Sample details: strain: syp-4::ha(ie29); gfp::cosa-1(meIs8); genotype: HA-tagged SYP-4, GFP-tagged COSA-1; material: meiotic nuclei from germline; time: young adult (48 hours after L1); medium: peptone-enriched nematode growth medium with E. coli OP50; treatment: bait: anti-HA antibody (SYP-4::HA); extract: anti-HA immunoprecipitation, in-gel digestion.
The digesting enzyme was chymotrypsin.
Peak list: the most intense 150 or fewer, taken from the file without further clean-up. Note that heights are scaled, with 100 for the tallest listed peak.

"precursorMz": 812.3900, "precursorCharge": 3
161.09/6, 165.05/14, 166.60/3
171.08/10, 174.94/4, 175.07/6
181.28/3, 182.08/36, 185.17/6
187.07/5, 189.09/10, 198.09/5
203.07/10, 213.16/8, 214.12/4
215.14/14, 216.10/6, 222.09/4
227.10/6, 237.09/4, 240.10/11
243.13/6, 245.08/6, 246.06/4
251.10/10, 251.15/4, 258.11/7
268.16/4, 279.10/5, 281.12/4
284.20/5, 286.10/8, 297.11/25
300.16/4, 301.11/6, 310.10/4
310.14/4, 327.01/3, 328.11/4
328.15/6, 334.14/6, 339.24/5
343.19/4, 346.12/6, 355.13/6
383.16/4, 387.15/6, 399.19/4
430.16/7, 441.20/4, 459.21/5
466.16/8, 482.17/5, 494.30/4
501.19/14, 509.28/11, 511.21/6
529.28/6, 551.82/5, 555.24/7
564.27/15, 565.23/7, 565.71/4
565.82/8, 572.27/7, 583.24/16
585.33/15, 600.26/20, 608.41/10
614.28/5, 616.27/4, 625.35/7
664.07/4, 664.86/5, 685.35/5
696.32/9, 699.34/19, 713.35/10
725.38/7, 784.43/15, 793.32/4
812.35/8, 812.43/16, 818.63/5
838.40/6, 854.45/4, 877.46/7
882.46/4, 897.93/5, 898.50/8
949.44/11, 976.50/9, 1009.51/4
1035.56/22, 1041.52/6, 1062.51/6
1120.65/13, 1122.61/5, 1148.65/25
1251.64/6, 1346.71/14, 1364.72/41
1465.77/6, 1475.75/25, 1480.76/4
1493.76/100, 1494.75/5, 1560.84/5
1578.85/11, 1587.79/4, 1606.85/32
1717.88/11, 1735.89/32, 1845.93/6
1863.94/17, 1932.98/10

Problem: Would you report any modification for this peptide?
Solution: No, nothing to report.

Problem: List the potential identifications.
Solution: EIEKRIEHITDEIEQSTSDY [99%]

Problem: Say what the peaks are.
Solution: 161.09 int ST-CO; 171.08 int ST-H2O; 175.07 int SD-CO; 182.08 y(1); 189.09 int ST; 198.09 int QS-H2O; 203.07 int SD; 215.14 a(2); 216.10 int QS; 240.10 int EQ-H2O; 243.13 b(2); 245.08 int DE; 251.15 int HI; 258.11 int EQ; 279.10 y(2)-H2O; 297.11 y(2); 328.11 int TDE-H2O; 346.12 int TDE; 459.21 int ITDE; 509.28 b(8)-H2O^2; 565.82 b(9)-H2O^2; 625.35 b(10)^2; 898.50 b(7); 1035.56 b(8); 1120.65 a(9); 1148.65 b(9); 1346.71 b(11)-H2O; 1364.72 b(11); 1465.77 a(12); 1475.75 b(12)-H2O; 1493.76 b(12); 1578.85 a(13); 1606.85 b(13); 1717.88 b(14)-H2O; 1735.89 b(14); 1845.93 b(15)-H2O; 1863.94 b(15); 1932.98 b(16)-H2O

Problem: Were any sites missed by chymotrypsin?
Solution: No, none.

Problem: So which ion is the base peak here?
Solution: mz=1493.76; ion=b(12); description=the first 12 residues (EIEKRIEHITDE), charge 1+

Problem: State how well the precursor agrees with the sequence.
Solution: The expected m/z is 812.3906, making the error -0.7 ppm.